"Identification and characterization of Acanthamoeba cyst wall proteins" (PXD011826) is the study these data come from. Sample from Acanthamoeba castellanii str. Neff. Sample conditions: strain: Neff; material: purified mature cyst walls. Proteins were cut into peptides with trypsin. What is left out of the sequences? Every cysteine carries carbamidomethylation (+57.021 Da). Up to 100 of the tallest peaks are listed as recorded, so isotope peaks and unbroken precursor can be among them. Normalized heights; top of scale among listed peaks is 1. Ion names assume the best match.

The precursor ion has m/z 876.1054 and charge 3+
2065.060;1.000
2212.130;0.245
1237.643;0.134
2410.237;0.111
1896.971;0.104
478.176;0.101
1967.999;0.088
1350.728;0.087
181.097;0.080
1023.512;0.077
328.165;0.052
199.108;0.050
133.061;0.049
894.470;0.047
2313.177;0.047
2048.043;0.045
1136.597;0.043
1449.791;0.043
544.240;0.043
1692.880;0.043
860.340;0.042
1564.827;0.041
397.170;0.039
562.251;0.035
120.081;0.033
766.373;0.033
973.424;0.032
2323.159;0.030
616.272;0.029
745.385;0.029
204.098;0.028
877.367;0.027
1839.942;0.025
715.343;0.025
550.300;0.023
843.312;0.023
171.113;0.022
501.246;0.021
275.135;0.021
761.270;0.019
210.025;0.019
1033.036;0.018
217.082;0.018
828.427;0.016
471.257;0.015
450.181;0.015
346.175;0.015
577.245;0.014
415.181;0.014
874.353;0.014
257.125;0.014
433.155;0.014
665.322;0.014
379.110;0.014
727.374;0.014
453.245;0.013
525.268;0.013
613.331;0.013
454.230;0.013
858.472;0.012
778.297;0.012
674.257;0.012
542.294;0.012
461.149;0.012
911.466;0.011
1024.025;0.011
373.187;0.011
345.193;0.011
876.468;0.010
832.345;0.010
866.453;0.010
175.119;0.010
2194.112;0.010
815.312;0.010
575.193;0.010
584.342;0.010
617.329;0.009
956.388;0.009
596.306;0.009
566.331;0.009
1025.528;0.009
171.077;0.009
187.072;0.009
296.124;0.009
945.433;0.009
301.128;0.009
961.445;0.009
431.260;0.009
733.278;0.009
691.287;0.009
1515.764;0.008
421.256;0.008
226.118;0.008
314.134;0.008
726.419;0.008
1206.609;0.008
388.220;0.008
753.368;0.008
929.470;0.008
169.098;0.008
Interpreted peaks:
y1 +R: 175.12
y3 +VF: 421.26
y4 +E: 550.30
y5 +D: 665.32
y6 +T: 766.37
y7 +K: 894.47
y8 +E: 1023.51
y9 +I: 1136.60
y10 +T: 1237.64
y11 +I: 1350.73
y12 +V: 1449.79
y13 +D: 1564.83
y14 +Q: 1692.88
y15 +F: 1839.94
y16 +G: 1896.97
y17 +A: 1968.00
y18 +P: 2065.06
y18^2: 1033.04
y19 +F: 2212.13
y20 +T: 2313.18
y21 +P: 2410.24
b2 +TD: 217.08
b3 +P: 314.13
b4 +T: 415.18
b5 +F: 562.25
y15-18^2: 911.47
y18-17: 2048.04
y19-18: 2194.11
b3-18: 296.12
b4-18: 397.17
b5-18: 544.24
internal-PA: 169.10
internal-PT-28: 171.11
internal-PT-18: 181.10
internal-PT: 199.11
internal-PAG: 226.12
internal-PTF-18: 328.17
internal-PTF: 346.18
internal-FPAG: 373.19
internal-PAGFQ: 501.25
internal-PAGFQD: 616.27
F immonium: 120.08
Sequences that fit:
* TDPTFPAGFQDVITIEKTDEVFR | 0.99
Modifications: none; Precursor error: -0.7 ppm; Matched intensity: 75%; Bonds covered: 20 of 22; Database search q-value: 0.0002; Organism: Acanthamoeba castellanii